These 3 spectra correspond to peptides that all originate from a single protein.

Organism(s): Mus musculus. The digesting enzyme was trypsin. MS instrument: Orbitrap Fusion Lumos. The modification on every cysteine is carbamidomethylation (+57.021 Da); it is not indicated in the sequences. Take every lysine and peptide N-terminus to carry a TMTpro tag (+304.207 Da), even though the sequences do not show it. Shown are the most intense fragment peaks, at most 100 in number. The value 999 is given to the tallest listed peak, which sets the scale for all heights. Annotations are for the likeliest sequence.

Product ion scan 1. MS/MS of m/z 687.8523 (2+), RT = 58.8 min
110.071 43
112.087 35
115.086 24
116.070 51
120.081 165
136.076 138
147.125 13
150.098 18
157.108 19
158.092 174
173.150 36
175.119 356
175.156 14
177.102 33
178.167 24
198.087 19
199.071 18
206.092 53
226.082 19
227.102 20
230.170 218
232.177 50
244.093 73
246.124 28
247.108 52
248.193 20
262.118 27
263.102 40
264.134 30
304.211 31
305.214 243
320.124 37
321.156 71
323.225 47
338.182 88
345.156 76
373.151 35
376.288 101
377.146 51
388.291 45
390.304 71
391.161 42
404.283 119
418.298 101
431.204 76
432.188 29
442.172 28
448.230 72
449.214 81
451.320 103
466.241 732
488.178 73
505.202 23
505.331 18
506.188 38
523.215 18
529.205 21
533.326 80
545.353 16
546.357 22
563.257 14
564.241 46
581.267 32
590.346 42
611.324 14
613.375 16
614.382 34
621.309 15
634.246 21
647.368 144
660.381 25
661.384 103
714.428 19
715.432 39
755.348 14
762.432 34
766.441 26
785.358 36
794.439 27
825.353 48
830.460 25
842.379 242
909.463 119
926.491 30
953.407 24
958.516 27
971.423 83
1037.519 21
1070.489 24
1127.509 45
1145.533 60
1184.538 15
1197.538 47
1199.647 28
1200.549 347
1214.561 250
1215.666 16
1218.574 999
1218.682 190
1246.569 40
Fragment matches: 175.119: y1+; 338.182: y2+; 466.241: y3+; 581.267: y4+; 785.358: y6+; 842.379: y7+; 971.423: y8+; 404.283: b1+; 533.326: b2+; 590.346: b3+; 647.368: b4+; 794.439: b5+; 909.463: b6+; 1037.519: b7+; 157.108: y1-H2O+; 158.092: y1-NH3+; 321.156: y2-NH3+; 448.230: y3-H2O+; 449.214: y3-NH3+; 563.257: y4-H2O+; 564.241: y4-NH3+; 825.353: y7-NH3+; 953.407: y8-H2O+; 376.288: a1+; 505.331: a2+; 766.441: a5+; 226.082: internal EGG-H2O; 244.093: internal EGG; 262.118: internal GGF; 320.124: internal GFD; 377.146: internal GGFD; 391.161: internal FDQ; 112.087: immonium R-NH3; 120.081: immonium F; 136.076: immonium Y; 305.214: whole tag
Assignment: VEGGFDQYR - 99%

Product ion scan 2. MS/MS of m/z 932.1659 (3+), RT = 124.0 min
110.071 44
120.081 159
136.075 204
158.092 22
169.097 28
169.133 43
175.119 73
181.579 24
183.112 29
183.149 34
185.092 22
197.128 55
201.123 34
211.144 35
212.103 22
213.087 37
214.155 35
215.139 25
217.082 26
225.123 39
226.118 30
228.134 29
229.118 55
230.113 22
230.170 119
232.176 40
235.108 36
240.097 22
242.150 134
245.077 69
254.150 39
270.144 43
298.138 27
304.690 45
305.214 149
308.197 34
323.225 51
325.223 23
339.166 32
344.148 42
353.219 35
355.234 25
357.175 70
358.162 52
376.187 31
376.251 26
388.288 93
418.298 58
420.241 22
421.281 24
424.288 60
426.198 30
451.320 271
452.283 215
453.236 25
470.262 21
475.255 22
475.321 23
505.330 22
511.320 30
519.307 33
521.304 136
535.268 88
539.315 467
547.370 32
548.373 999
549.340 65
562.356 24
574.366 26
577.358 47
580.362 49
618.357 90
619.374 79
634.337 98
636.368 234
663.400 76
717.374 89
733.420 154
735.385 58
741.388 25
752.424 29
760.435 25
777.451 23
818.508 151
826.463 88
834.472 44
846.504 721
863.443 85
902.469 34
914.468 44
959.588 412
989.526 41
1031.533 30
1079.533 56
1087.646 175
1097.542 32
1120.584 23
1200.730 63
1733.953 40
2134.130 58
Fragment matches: 451.320: y1+; 548.373: y2+; 663.400: y3+; 826.463: y4+; 989.526: y5+; 1031.533: y14++; 452.283: b1+; 539.315: b2+; 636.368: b3+; 733.420: b4+; 846.504: b5+; 959.588: b6+; 1087.646: b7+; 1200.730: b8+; 521.304: b2-H2O+; 618.357: b3-H2O+; 424.288: a1+; 511.320: a2+; 818.508: a5+; 183.149: internal PI-CO; 185.092: internal SP; 201.123: internal LD-CO; 211.144: internal PI; 213.087: internal DP; 214.155: internal LQ-CO; 217.082: internal DE-CO; 229.118: internal LD; 242.150: internal LQ; 245.077: internal DE; 308.197: internal PPI; 344.148: internal DEV; 355.234: internal ILQ; 357.175: internal QLD; 358.162: internal LDE; 421.281: internal PPIL; 470.262: internal LQLD; 549.340: internal PPILQ; 120.081: immonium F; 136.075: immonium Y; 305.214: whole tag
Assignment: FSPPILQLDEVDFYYDPK - 99%

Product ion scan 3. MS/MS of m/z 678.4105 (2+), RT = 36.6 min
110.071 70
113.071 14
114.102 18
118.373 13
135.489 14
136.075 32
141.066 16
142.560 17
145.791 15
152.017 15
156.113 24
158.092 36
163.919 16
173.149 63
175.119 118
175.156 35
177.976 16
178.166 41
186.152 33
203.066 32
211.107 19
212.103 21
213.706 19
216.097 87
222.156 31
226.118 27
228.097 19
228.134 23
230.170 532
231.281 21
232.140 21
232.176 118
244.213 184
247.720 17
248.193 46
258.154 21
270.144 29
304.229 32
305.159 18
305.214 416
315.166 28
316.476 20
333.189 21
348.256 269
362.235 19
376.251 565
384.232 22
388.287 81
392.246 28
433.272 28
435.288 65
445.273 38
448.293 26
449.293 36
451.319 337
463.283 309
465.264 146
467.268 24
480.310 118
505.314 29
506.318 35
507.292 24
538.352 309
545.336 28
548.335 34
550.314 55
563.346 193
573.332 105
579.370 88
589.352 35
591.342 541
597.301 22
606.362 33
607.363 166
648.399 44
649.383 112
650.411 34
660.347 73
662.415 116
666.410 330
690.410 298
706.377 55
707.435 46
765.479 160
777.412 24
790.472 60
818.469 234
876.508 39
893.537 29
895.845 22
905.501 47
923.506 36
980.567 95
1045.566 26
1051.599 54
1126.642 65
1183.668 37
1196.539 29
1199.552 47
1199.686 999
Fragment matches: 451.319: y1+; 538.352: y2+; 666.410: y3+; 765.479: y4+; 893.537: y5+; 980.567: y6+; 376.251: b1+; 463.283: b2+; 591.342: b3+; 690.410: b4+; 818.469: b5+; 905.501: b6+; 648.399: y3-H2O+; 649.383: y3-NH3+; 876.508: y5-NH3+; 445.273: b2-H2O+; 573.332: b3-H2O+; 348.256: a1+; 435.288: a2+; 563.346: a3+; 662.415: a4+; 790.472: a5+; 216.097: internal SQ; 228.134: internal QV; 315.166: internal SQV; 305.214: whole tag
Assignment: ASQVQSK - 99%

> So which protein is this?
ATP-binding cassette sub-family F member 3 (Abcf3, Q8K268).

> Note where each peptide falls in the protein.
ASQVQSK (451-457), FSPPILQLDEVDFYYDPK (487-504), VEGGFDQYR (688-696).

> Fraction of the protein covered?
34 of 709 residues; coverage 5%.